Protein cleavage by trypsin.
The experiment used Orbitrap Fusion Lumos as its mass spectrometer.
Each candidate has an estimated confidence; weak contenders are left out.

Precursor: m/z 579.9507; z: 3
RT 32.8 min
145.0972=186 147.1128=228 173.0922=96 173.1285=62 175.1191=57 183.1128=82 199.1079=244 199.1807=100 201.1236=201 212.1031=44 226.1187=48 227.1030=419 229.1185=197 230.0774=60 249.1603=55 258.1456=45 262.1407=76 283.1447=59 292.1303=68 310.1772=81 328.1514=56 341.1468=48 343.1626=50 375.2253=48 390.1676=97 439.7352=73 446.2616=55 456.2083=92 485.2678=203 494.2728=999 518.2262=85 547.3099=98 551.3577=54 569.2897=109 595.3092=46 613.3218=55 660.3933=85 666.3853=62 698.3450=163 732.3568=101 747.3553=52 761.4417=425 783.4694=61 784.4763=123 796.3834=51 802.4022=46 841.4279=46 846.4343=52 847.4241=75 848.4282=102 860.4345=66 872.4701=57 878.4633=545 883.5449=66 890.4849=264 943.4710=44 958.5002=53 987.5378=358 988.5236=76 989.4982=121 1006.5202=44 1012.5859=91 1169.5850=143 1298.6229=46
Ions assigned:
147.11	y1
310.18	y2
551.36	y4
666.39	y5
878.46	y7
439.74	y7^2+
1006.52	y8
1169.59	y9
1298.62	y10
698.35	y11^2+
229.12	b2
343.16	b3
989.50	y8-NH3
201.12	a2
341.15	int NPE
390.17	int PEY
456.21	int PDDK
518.23	int PEYQ
569.29	int PDDKL
732.36	int PDDKLY
Suggested sequence: IDNPEYQPDDKLYK (firm, 99%)
Precursor error: +2.6 ppm
Intensity explained: 32%
Neutral mass: 1736.830 Da
Termini: one end was not made by the enzyme
Order not shown by the fragments: I1-D2, P8-D9, K11-L12